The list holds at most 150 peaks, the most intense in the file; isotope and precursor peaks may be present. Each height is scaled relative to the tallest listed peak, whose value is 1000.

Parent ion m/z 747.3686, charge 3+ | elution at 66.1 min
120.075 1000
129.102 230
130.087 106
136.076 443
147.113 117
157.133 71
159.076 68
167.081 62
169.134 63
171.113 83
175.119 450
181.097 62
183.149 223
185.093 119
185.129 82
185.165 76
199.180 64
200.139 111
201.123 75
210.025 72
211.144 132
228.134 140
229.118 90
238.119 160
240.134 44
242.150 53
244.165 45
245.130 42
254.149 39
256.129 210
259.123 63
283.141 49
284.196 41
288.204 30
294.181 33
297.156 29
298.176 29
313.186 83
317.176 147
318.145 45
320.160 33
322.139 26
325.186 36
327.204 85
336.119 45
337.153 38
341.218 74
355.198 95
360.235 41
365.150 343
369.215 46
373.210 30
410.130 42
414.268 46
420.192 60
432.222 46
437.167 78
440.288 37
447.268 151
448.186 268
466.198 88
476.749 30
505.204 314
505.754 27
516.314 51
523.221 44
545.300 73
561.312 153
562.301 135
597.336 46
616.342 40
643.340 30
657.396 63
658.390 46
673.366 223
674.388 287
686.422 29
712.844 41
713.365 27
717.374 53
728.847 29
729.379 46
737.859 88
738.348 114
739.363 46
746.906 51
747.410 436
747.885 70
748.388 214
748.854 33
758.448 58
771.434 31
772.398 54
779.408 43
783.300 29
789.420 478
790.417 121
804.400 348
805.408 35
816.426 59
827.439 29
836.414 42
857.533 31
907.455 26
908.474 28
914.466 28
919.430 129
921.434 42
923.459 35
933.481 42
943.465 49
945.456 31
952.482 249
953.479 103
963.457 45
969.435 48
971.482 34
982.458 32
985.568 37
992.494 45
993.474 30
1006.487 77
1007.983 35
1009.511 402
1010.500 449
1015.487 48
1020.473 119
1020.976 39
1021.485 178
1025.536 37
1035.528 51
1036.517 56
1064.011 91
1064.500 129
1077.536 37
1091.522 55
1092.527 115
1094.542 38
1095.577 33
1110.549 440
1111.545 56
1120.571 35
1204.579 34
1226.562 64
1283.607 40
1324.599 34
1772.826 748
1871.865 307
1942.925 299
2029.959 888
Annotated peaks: no ion series assigned
ID: unassigned
Neutral mass: 2239.084 Da

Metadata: Enzyme used for proteolysis: trypsin. Instrument | Q Exactive.